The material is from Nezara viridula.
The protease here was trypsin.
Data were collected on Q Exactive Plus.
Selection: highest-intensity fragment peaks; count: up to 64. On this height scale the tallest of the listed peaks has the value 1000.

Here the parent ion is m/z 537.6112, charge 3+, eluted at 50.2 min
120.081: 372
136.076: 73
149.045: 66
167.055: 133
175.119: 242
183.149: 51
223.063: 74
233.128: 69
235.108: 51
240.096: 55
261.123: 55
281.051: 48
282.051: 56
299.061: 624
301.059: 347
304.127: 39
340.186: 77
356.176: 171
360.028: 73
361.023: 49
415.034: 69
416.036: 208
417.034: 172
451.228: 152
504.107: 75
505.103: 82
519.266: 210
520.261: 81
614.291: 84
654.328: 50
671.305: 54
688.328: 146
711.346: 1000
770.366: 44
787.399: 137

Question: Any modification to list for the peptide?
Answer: No, none to report.

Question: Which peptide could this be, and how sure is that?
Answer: YNAPLEVLPYFER, probability 98%

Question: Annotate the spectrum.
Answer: 120.081 imm. F, 136.076 imm. Y, 175.119 y1, 233.128 internal PY-CO, 261.123 internal PY, 340.186 internal PLE, 356.176 y5++, 451.228 y3, 614.291 y4, 671.305 b6-NH3, 688.328 b6, 711.346 y5, 770.366 b7-NH3, 787.399 b7